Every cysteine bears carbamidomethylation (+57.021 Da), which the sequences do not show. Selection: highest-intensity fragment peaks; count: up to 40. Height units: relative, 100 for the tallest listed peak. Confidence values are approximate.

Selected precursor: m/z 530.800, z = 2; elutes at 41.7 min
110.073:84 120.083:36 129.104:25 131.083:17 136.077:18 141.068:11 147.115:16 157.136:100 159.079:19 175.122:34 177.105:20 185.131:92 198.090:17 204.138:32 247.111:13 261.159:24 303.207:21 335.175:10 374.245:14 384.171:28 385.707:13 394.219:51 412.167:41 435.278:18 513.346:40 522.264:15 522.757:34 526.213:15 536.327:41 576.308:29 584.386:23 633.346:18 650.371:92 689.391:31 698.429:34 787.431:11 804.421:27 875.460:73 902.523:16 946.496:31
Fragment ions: {"immonium F": 120.083, "y1-H2O": 129.104, "a2": 131.083, "b2-H2O": 141.068, "y1": 147.115, "b2": 159.079, "b3-H2O": 198.090, "y2": 204.138, "y3": 303.207, "y5": 513.346, "y6": 584.386, "y7": 698.429, "y9": 902.523}
Top candidate: ASGFNAPIVGK
Reliability: 99%
Other contenders: none close
Mods: none; Chemical formula: C48H77N13O14; Bonds covered: 7 of 10; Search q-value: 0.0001; Neutral mass: 1059.585 Da

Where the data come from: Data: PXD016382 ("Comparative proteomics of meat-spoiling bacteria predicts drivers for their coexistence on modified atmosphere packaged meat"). The sample was digested using trypsin. The spectra come from Q Exactive HF-X, and fragmentation was by HCD.